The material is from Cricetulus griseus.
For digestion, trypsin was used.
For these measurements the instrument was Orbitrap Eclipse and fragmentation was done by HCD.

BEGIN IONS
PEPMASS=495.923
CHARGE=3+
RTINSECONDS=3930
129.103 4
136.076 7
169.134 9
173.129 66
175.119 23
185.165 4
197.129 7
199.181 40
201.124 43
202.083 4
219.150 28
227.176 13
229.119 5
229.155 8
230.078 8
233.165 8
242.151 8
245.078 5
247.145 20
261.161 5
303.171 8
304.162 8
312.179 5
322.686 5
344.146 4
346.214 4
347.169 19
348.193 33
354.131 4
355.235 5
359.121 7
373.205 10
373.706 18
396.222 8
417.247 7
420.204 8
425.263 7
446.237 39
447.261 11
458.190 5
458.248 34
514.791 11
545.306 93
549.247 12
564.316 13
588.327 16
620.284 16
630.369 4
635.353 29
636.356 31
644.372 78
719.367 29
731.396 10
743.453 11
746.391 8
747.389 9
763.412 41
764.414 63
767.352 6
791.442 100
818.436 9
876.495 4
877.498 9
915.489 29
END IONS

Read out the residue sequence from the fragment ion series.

The uncharged mass of the precursor at m/z 495.923 (3+) is 1484.747 Da.

y series, read from the C-terminus, starting from water plus a proton (19.018):
y1 175.119: +156.101 = R
y2 312.179: +137.060 = H
y3 425.263: +113.084 = L/I
y4 588.327: +163.064 = Y
y5 719.367: +131.040 = M
y6 818.436: +99.069 = V
y7 915.489: +97.053 = P
From the last y ion to the intact peptide (MH+): 570.27 = residues left unassigned

b ladder, read from the N-terminal end, beginning with a proton (1.007):
b2 230.078: +229.071 = a gap that fits D + N (order open)
b3 359.121: +129.043 = E
b4 458.190: +99.069 = V

From b 458.190, y 915.489 and the neutral mass: 113.08 = L/I

Putting the steps together: [229.071 Da]EVLPVMYLHR. This is not a full sequence. Any L could be I.

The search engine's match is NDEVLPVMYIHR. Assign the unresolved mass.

229.071 = ND (calculated 229.070)
The whole peptide comes to 1484.745 Da, against 1484.747 measured.

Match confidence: 0.99
Matched peaks:
458.248: y7++
915.489: y7
719.367: y5
175.119: y1
588.327: y4
514.791: y8++
818.436: y6
230.078: b2
425.263: y3
359.121: b3
136.076: Imm-Y
458.190: b4
312.179: y2
202.083: a2
Another precursor seems to contribute: LLQAFLER [z=2] - b2 227.176, y2 304.162, b3 355.235, y3 417.247, y4 564.316, y5 635.353, y6 763.412, y7 876.495